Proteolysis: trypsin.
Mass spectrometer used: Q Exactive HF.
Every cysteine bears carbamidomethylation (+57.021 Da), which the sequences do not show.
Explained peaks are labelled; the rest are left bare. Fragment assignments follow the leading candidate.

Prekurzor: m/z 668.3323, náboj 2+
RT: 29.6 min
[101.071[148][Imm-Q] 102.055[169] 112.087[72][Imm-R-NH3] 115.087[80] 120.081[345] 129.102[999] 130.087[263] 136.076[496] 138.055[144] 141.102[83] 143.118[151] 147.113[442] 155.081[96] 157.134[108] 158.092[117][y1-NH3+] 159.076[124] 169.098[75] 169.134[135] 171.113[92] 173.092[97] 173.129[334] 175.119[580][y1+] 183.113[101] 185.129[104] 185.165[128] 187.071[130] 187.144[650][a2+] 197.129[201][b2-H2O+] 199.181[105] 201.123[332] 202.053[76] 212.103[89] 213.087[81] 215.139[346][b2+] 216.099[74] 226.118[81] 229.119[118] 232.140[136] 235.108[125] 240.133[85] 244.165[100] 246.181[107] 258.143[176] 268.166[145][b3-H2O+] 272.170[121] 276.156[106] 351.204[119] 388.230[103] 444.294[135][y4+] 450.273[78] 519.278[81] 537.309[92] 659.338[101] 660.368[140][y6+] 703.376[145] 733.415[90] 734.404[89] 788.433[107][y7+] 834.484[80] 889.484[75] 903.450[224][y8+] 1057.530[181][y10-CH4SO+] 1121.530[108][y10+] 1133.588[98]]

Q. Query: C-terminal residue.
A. R, that is, arginine.

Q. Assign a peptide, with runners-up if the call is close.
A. TIAM[+15.9949]DQTDGLVR
Conf.: 99%

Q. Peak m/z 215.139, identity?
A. Peak at m/z 215.139, assigned b2+: the first 2 residues (TI), charge 1+.